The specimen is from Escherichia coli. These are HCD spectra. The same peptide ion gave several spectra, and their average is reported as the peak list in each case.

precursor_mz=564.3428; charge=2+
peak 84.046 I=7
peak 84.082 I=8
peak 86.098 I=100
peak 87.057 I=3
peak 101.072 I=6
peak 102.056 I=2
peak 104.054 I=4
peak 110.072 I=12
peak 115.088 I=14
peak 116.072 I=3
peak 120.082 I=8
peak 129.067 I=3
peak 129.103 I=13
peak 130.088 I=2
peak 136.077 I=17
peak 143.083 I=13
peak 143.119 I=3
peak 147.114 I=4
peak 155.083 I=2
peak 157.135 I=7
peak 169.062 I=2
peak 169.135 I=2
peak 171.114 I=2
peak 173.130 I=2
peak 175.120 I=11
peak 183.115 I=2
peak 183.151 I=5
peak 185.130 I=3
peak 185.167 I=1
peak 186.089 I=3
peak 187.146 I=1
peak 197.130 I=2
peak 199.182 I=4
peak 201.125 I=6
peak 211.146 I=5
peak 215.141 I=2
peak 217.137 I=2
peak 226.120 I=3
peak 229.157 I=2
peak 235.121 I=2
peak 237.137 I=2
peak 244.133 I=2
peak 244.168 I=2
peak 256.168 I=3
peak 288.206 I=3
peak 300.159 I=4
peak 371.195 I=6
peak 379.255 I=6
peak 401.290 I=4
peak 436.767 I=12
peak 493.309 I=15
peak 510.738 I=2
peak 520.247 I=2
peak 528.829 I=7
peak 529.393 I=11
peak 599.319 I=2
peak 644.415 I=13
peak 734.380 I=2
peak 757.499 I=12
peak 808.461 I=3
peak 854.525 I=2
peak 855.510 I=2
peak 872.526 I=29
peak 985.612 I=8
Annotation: 84.082 (imm. K-17) | 86.098 (imm. L/I) | 115.088 (a2) | 143.083 (b2) | 157.135 (int AI-28) | 175.120 (y1) | 185.130 (int AI) | 244.133 (int DK) | 256.168 (b3) | 288.206 (y2) | 300.159 (int AID) | 371.195 (b4) | 379.255 (y6^2) | 401.290 (y3) | 436.767 (y7^2) | 493.309 (y8^2) | 528.829 (y9^2) | 644.415 (y5) | 757.499 (y6) | 872.526 (y7) | 985.612 (y8)
Proposed peptide: AAIDLDKLLR (secure, 99%)
Modified residues: none
Share of listed intensity explained: 63%
Bonds covered: 8 of 9